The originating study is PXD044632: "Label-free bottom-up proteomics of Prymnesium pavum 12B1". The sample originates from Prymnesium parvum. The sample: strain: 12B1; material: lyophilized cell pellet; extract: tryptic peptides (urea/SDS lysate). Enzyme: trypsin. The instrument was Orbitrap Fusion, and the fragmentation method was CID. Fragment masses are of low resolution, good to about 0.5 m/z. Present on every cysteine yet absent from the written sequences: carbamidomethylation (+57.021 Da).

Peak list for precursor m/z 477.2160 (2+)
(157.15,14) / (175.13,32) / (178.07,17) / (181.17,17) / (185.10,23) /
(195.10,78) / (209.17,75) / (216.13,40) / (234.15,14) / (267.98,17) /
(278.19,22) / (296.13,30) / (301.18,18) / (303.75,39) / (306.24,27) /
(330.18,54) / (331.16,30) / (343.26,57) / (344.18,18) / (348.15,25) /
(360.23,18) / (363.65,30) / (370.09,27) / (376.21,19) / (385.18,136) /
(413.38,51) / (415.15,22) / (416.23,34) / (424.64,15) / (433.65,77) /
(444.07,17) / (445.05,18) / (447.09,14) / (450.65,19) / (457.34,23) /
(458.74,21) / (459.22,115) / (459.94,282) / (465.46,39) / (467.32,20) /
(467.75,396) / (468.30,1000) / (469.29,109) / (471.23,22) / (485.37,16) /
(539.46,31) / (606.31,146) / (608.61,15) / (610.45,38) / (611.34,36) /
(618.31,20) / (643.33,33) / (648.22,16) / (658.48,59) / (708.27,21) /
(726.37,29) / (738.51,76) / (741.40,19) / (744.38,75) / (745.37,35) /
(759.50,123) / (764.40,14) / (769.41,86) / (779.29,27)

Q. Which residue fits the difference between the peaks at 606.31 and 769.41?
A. Gap of 163.10 observed, consistent with residue mass 163.06 for tyrosine (Y).

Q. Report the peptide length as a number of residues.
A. Peptide length = 7 residues.

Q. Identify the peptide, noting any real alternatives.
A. SPYHYMR
Posterior probability: 99%
Other contenders: nothing close

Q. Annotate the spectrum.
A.
175.13,y1
306.24,y2
606.31,y4
769.41,y5
385.18,y5^2+
185.10,b2
348.15,b3
779.29,b6
330.18,b3-H2O
468.30,precursor-H2O^2+

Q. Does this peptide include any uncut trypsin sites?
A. There are none.

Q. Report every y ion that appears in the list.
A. y1, y2, y4 and y5.